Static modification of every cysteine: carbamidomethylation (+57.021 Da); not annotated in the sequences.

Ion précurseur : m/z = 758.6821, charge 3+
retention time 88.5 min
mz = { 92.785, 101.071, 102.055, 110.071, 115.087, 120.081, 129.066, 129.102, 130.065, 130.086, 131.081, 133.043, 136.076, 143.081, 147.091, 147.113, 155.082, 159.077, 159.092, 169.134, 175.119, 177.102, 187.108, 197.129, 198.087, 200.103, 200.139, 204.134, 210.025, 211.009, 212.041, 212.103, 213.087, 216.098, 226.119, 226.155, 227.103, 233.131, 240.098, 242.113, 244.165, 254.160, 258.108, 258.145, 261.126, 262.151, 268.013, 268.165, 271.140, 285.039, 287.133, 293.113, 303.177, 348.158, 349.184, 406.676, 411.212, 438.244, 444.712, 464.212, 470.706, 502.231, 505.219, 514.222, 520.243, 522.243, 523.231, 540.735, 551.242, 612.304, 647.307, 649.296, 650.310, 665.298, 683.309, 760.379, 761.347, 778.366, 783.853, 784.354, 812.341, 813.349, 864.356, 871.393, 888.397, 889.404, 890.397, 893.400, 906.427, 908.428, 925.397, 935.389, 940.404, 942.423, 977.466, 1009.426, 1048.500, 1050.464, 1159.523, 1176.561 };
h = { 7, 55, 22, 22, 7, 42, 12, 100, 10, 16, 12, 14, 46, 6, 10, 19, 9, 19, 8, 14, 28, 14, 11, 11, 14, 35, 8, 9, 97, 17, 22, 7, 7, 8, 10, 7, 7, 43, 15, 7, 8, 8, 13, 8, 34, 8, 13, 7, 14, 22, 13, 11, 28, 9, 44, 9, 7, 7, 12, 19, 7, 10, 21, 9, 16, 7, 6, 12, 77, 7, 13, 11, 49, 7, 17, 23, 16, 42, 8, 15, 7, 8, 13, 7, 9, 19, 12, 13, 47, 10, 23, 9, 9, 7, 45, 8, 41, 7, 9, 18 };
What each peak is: 175.119 is y1; 262.151 is y2; 349.184 is y3; 464.212 is y4; 551.242 is y5; 650.310 is y6; 778.366 is y7; 906.427 is y8; 977.466 is y9; 1048.500 is y10; 1176.561 is y11; 261.126 is b2; 348.158 is b3; 520.243 is b5; 683.309 is b6; 812.341 is b7; 940.404 is b8; 761.347 is y7-NH3; 889.404 is y8-NH3; 444.712 is y8-H2O++; 1159.523 is y11-NH3; 197.129 is b2-CH4SO; 502.231 is b5-H2O; 665.298 is b6-H2O; 1009.426 is b9-H2O; 233.131 is a2; 784.354 is a7; 271.140 is int. AQA; 287.133 is int. QSA; 101.071 is imm Q; 102.055 is imm E; 136.076 is imm Y
Interpretation: M[Oxidation]LSTAYEQSAQAAQQVSDSSR (secure, 99%)
Modified residues: oxidation on M1 | Mass error: +0.6 ppm | Species: Homo sapiens | Order not shown by the fragments: M1-L2, T4-A5, S9-A10

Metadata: Biological source: Homo sapiens. Proteolysis: trypsin. Method used for fragmentation: HCD.